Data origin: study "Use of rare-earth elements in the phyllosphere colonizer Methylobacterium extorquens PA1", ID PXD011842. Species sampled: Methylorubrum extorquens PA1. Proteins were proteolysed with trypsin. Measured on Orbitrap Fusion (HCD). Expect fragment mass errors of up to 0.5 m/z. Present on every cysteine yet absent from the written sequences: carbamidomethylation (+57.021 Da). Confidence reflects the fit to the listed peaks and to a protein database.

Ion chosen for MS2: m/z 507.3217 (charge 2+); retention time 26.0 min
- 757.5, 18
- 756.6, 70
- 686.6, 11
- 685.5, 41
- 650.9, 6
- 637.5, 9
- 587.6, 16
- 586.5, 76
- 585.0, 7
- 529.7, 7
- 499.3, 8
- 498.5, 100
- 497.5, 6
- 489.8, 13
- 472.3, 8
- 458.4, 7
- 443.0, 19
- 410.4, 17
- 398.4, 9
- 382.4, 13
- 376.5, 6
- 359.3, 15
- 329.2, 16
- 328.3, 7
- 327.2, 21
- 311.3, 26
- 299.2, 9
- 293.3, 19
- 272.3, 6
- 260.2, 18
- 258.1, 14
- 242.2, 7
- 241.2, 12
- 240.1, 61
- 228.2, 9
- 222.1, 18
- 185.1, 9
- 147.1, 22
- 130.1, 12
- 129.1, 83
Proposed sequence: EKAVGAVVLK [0.99]
Mods: none
Elemental formula: C46H84N12O13
Mass error: +0.8 ppm
Intensity explained: 75%
Bond coverage: 8 of 9
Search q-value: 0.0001
Protein match: Signal recognition particle protein (ffh, A0AAX3WKD7)
Species: Methylorubrum extorquens
Measured neutral mass: 1012.629 Da
Peak assignments:
* 498.5 = prec-H2O++
* 129.1 = y1-H2O
* 586.5 = y6
* 756.6 = y8
* 240.1 = b2-H2O
* 685.5 = y7
* 311.3 = b3-H2O
* 147.1 = y1
* 443.0 = y9++
* 260.2 = y2
* 757.5 = y8 M+1
* 410.4 = b4-H2O
* 587.6 = y6 M+1
* 329.2 = b3
* 359.3 = y3
* 258.1 = b2
* 686.6 = y7 M+1
* 637.5 = b7-H2O
* 458.4 = y4